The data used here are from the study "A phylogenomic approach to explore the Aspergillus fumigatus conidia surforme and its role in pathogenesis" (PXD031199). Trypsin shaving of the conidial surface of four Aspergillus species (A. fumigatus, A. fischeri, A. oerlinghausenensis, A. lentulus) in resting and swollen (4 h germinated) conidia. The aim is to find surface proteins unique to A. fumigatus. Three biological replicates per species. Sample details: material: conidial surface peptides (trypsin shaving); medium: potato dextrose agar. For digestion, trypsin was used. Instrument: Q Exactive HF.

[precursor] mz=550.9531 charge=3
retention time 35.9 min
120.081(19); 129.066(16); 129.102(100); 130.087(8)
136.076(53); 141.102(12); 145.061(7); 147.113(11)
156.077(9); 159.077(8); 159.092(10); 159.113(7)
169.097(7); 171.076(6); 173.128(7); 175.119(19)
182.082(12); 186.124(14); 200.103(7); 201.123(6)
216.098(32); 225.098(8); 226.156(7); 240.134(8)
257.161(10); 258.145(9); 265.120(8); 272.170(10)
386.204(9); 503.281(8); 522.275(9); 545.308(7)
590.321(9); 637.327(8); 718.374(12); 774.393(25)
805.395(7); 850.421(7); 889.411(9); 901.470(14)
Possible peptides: {"TNIGKGFGASGASVEQK": "90%"}
Modifications: none; Formula: C70H115N21O25; Monoisotopic mass: 1649.8373 Da; Precursor error: +0.1 ppm; Share of listed intensity explained: 42%; Bond coverage: 6 of 16; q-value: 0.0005; Peptide ends: one end was not made by the enzyme; Order taken from the database: T1-N2, I3-G4, K5-A9, S10-A12, V14-Q16
Assignments:
- y1, 147.113
- y4, 503.281
- y5, 590.321
- y8, 805.395
- b2, 216.098
- b4, 386.204
- y1-H2O, 129.102
- y1-NH3, 130.087
- y2-H2O, 257.161
- y2-NH3, 258.145
- b12-H2O²⁺, 522.275
- Imm-F, 120.081